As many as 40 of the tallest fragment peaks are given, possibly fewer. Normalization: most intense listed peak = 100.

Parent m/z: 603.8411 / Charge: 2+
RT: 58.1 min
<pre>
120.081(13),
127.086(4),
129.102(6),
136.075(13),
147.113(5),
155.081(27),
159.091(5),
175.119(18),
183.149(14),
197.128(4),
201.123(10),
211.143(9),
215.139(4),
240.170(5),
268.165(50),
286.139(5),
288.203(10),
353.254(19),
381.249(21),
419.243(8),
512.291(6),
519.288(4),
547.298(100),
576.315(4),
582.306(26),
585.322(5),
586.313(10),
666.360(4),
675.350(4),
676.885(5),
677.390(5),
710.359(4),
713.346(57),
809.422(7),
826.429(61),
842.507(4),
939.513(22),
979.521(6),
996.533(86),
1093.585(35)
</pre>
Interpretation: IPGLLMYMIR
Match probability: 0.99
Modified residues: none; Precursor mass error: +1.0 ppm; Explained intensity: 84%; Backbone bonds with an ion: 9 of 9; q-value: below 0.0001; Observed mass: 1205.668 Da; Order taken from the database: none
Fragment assignments: 547.298 y9^2, 996.533 y8, 826.429 y6, 713.346 y5, 268.165 b3, 1093.585 y9, 155.081 int. PG, 582.306 y4, 939.513 y7, 381.249 b4, 353.254 a4, 175.119 y1, 183.149 a2, 136.075 imm. Y, 288.203 y2, 211.143 b2, 419.243 y3, 512.291 int. PGLLM, 240.170 a3, 675.350 int. PGLLMY, 127.086 int. PG-28

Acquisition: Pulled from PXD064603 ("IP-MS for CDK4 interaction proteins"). Taxon: Homo sapiens. Sample details: strain: HEK-293T; material: cells; genotype: Flag empty vector; treatment: anti-Flag immunoprecipitation; time: 48 h after transfection; extract: Flag M2-agarose pull-down, SDS-PAGE. The enzyme used for digestion was trypsin. Fragmentation was carried out by HCD, with Orbitrap Fusion Lumos as the instrument.